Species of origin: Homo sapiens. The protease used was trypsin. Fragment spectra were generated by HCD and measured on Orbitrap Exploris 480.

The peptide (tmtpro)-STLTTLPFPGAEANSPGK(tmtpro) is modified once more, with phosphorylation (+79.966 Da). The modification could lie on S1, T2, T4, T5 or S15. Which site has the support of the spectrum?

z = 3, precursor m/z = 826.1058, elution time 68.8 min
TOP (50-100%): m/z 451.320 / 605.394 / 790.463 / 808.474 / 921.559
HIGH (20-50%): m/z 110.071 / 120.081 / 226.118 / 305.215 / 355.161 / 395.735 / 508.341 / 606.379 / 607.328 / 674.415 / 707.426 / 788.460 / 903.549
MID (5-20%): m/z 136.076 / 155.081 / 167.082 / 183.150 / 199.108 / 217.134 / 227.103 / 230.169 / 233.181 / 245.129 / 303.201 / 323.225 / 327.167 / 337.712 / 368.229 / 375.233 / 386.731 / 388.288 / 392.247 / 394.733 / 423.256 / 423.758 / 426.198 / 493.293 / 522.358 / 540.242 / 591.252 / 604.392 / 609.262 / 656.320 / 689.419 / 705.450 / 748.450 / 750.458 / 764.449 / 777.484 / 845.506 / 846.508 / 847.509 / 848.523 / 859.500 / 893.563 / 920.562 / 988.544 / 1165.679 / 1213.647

b5 at 808.474, b6 at 921.559 and b8 at 1165.679: consistent with S15, not with T5. When tested against b4 at 707.426, b5 at 808.474 and b6 at 921.559, the placement at S15 holds and the placement at T4 does not. b3 at 606.379, b5 at 808.474 and b6 at 921.559 can be matched with the modification on S15, but not with it on T2. The modified site is S15, giving (tmtpro)-STLTTLPFPGAEANS(ph)PGK(tmtpro).

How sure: 0.99
Explained peaks:
y3 605.394
b5 808.474
b5-H2O 790.463
y1 451.320
b6 921.559
b6-H2O 903.549
b3 606.379
b4 707.426
internal-PGAE 355.161
y10-H3PO4 2+ 607.328
internal-PGA 226.118
y2 508.341
y5-H3PO4 788.460
y4-H3PO4 674.415
imm F 120.081
cleaved tag 305.215
b2 493.293
b4-H2O 689.419
b8 1165.679
y5-H3PO4 2+ 394.733
y10-H3PO4 1213.647
internal-PG 155.081
internal-PGAEA 426.198
y3 2+ 303.201
internal-PF 245.129
y4-H3PO4 2+ 337.712
a6 893.563
y6-H3PO4 859.500
internal-PF-CO 217.134
b1 392.247
y10 2+ 656.320
y7-H3PO4 988.544
internal-PGAEAN 540.242